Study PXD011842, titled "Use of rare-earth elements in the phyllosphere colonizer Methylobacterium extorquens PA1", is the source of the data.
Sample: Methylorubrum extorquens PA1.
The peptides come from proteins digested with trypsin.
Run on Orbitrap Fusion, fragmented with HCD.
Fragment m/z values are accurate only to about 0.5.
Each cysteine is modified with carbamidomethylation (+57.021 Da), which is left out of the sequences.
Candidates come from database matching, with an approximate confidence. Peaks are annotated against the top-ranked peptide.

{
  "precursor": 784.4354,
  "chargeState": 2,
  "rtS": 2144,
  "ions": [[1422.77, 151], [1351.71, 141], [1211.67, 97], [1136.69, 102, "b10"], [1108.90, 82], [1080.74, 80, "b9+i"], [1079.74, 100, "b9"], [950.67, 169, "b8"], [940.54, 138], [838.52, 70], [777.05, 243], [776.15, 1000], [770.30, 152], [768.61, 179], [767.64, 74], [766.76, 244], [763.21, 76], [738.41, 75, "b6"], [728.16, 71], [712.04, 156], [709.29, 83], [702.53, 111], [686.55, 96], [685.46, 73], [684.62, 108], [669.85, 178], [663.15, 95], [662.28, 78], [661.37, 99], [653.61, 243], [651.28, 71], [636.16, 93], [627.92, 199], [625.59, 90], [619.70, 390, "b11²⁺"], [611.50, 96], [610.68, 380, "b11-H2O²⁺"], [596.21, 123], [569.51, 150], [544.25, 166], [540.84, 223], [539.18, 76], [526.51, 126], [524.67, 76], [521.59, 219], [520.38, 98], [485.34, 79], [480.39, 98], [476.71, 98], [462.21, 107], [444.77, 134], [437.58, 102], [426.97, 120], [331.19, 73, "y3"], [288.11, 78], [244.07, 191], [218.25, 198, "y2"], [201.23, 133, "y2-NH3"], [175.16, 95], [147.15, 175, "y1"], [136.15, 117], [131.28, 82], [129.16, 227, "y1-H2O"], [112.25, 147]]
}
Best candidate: VMHRVDVIEGTLAK, 99%
Modifications: none; Molecular formula: C68H118N20O20S; Bonds covered: 7 of 13; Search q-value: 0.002; Observed mass: 1566.856 Da; Order not shown by the fragments: V1-D6, V7-I8